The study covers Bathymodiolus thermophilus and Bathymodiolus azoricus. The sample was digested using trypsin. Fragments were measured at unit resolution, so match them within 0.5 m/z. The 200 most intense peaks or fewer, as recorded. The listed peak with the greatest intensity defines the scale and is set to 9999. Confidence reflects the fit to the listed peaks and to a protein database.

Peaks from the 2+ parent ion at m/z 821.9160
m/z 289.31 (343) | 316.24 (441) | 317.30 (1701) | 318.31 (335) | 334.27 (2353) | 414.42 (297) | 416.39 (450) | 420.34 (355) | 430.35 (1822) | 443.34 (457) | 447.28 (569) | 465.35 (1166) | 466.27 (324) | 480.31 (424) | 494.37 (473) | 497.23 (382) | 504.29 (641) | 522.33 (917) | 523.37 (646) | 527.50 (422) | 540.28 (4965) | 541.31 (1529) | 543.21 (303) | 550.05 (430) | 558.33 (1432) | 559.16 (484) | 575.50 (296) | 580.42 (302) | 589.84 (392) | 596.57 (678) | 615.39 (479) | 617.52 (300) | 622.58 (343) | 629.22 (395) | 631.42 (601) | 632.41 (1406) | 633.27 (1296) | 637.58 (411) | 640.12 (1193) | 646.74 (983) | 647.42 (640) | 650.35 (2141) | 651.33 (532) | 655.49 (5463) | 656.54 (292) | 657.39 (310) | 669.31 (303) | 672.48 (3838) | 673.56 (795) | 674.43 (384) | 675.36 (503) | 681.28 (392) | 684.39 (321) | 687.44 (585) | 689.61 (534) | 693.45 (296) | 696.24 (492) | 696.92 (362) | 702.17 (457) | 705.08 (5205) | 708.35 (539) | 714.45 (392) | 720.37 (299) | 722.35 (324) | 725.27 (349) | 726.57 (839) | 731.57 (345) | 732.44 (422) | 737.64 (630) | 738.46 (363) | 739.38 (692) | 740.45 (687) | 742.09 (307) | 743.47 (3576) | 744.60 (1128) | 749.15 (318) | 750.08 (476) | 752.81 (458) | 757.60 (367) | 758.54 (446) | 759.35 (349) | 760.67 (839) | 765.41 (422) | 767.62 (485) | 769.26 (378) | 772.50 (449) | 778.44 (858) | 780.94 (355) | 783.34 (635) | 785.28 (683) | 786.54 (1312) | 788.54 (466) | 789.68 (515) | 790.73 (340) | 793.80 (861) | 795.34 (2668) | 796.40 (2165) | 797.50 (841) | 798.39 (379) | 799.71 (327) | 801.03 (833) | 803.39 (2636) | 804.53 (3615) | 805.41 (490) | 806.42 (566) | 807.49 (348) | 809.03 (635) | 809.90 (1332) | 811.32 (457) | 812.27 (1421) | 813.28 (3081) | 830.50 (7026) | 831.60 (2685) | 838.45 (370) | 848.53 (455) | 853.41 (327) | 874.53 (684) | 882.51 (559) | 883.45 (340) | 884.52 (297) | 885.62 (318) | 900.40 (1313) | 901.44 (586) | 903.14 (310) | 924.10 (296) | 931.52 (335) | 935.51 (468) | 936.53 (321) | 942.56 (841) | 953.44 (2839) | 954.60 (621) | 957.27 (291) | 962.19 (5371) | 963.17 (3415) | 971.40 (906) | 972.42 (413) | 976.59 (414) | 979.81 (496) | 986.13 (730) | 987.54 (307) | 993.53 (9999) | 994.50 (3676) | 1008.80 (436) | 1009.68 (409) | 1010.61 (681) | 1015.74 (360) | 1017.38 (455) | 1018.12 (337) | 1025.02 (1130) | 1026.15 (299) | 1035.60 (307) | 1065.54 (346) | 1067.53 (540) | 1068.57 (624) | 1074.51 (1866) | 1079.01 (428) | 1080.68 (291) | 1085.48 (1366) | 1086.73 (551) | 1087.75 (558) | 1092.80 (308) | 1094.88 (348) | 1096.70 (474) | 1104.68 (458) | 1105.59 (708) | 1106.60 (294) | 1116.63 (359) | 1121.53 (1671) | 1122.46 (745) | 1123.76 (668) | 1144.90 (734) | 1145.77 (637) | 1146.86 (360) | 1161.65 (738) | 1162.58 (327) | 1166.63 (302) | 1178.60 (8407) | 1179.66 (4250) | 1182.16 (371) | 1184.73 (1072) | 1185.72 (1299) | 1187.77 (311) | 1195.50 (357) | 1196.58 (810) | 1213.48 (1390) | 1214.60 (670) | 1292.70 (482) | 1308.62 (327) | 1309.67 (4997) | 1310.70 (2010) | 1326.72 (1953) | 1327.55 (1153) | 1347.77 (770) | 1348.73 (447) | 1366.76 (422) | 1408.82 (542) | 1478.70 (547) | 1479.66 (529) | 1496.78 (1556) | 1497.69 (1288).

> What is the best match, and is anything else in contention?
SFVMGQYSANQLGLK
Confidence: 0.99

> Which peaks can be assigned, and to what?
316.24 b3-H2O, 317.30 y3, 334.27 b3, 430.35 y4, 447.28 b4-H2O, 465.35 b4, 466.27 b4 13C, 504.29 b5-H2O, 522.33 b5, 540.28 y5-H2O, 541.31 y5-H2O 13C, 558.33 y5, 559.16 y5 13C, 632.41 b6-H2O, 650.35 b6, 651.33 b6 13C, 655.49 y12++, 672.48 y6, 673.56 y6 13C, 705.08 y13++, 743.47 y7, 744.60 y7 13C, 778.44 y14++, 795.34 b7-H2O, 813.28 precursor-H2O++, 830.50 y8, 831.60 y8 13C, 900.40 b8, 901.44 b8 13C, 953.44 b9-H2O, 954.60 b9-H2O 13C, 971.40 b9, 972.42 b9 13C, 993.53 y9, 994.50 y9 13C, 1067.53 b10-H2O, 1085.48 b10, 1121.53 y10, 1122.46 y10 13C, 1161.65 y11-NH3, 1162.58 y11-NH3 13C, 1178.60 y11, 1179.66 y11 13C, 1195.50 b11-H2O, 1196.58 b11-NH3, 1213.48 b11, 1214.60 b11 13C, 1292.70 y12-NH3, 1308.62 b12-H2O, 1309.67 y12, 1310.70 y12 13C, 1326.72 b12, 1327.55 b12 13C, 1408.82 y13, 1478.70 b14-H2O, 1496.78 b14, 1497.69 b14 13C

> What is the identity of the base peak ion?
At m/z 993.53: y9, corresponding to the last 9 residues (YSANQLGLK), charge 1+.

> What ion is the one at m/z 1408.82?
The peak at m/z 1408.82 belongs to y13, i.e. the last 13 residues (VMGQYSANQLGLK), charge 1+.

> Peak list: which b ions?
b3, b4, b5, b6, b8, b9, b10, b11, b12 and b14.